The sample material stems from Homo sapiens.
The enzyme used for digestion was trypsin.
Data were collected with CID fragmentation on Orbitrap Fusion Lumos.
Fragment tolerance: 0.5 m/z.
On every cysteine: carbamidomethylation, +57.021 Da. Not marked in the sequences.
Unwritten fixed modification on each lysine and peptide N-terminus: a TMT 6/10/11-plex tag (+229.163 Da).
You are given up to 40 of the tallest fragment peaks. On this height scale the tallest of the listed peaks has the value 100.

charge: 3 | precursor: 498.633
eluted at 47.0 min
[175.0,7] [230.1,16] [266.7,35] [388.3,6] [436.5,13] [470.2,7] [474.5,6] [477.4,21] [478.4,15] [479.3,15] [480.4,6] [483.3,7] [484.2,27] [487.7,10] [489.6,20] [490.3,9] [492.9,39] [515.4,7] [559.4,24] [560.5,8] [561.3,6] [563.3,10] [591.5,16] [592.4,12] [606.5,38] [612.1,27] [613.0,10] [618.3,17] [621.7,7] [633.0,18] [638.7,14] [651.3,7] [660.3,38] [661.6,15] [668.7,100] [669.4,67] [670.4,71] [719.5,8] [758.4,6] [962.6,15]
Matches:
1) FTIQNEKR	secure
PTMs: only the fixed ones
Share of listed intensity explained: 26%
Backbone bonds with an ion: 6 of 7
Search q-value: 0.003
Protein: Phospholipid scramblase 1 (PLSCR1, O15162)
Protein positions: 217-224
Observed mass: 1492.877 Da
Marked peaks:
175.0: y1
266.7: y2++
388.3: y4++
492.9: p-H2O+++
515.4: y2-NH3
559.4: y7++
591.5: b3
660.3: b7++
661.6: y3
719.5: b4
962.6: b6